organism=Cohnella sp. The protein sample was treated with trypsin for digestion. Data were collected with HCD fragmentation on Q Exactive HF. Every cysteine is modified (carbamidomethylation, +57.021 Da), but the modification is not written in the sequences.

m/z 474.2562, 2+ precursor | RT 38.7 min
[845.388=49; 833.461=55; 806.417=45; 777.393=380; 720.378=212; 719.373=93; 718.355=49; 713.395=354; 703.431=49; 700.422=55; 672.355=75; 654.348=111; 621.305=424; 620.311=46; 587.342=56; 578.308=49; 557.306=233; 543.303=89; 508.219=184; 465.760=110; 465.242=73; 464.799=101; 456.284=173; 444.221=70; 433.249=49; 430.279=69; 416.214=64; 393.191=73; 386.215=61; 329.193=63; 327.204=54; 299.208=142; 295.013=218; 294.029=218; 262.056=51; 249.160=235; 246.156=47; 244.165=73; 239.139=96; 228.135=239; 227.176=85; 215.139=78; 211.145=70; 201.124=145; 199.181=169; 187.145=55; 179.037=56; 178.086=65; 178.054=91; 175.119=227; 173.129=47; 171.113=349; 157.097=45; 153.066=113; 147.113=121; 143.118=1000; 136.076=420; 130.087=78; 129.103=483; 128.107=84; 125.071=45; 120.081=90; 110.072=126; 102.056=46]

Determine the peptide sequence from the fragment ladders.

From precursor m/z 474.2562 and charge 2+, the neutral mass comes to 946.498 Da.

Stepping through the y ions from the C-terminus, beginning from water plus a proton (19.018):
y1 175.119: +156.101 = R
y2 246.156: +71.037 = A
y3 393.191: +147.035 = M(+15.99)
y4 508.219: +115.028 = D
y5 621.305: +113.086 = L/I
y6 720.378: +99.073 = V
y7 777.393: +57.015 = G
Beyond the last y ion, up to the whole peptide (MH+): 170.11 = a gap consistent with A + V, or G + L/I

The b-ion series, read from the N-terminus, with a start of 1.007 (one proton):
b2 171.113: +170.106 = a gap consistent with A + V, or G + L/I
b3 228.135: +57.022 = G
b4 327.204: +99.069 = V

Partial sequence: [gap 170.106]GVLDM[Oxidation]AR. L = Leu or Ile.

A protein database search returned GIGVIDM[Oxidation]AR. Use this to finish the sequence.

Gap 170.106 -> GI (170.106)
The peptide's calculated mass is 946.491 Da.

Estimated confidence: confident
Peak labels:
* 143.118 = a2+
* 621.305 = y5+
* 777.393 = y7+
* 713.395 = y7-CH4SO+
* 171.113 = b2+
* 228.135 = b3+
* 557.306 = y5-CH4SO+
* 175.119 = y1+
* 720.378 = y6+
* 508.219 = y4+
* 299.208 = a4+
* 393.191 = y3+
* 444.221 = y4-CH4SO+
* 329.193 = y3-CH4SO+
* 327.204 = b4+
* 246.156 = y2+